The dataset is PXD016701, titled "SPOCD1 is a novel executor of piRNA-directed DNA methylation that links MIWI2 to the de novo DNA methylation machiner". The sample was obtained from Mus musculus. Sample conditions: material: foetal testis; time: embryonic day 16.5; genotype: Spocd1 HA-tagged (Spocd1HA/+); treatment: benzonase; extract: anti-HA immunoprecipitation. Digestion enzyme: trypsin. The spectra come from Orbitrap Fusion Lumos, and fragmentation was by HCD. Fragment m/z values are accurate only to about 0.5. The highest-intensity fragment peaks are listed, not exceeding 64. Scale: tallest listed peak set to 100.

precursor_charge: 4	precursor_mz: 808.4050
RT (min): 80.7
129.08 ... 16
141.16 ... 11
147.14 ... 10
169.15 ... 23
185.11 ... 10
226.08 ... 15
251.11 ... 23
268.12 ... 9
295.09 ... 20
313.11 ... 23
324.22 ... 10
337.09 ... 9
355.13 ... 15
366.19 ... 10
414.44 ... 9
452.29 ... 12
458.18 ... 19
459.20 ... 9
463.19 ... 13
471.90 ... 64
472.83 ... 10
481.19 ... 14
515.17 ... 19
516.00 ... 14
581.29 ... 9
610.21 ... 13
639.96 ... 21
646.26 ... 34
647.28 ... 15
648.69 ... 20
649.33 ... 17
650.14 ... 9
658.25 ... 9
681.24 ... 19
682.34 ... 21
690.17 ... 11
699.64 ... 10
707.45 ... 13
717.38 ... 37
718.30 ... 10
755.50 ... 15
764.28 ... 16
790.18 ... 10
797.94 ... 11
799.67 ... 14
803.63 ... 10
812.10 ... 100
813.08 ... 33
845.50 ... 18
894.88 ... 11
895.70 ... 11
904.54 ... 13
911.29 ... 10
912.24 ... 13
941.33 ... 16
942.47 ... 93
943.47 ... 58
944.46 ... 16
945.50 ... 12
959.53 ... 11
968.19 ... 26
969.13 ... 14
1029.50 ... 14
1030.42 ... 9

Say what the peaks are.
251.11 b2, 366.19 b3, 458.18 y4, 463.19 b4-H2O, 471.90 y9^2, 481.19 b4, 610.21 b5, 646.26 y6, 647.28 y6+i, 681.24 b6, 717.38 y7, 718.30 y7+i, 755.50 b13^2, 812.10 b14^2, 845.50 y8, 941.33 b8, 942.47 y9, 943.47 y9+i, 968.19 b17^2, 1029.50 y10, 1030.42 y10+i

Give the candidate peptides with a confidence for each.
LHDDEAMETEKPLLPSQPAVSPQASTPVSR
Est. probability: 99%

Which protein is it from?
TP53-binding protein 1 (Tp53bp1, P70399), residues 409 to 438 (not unique: other genes encoding it, 1).

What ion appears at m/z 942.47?
m/z 942.47 = y9; the last 9 residues (PQASTPVSR), charge 1+.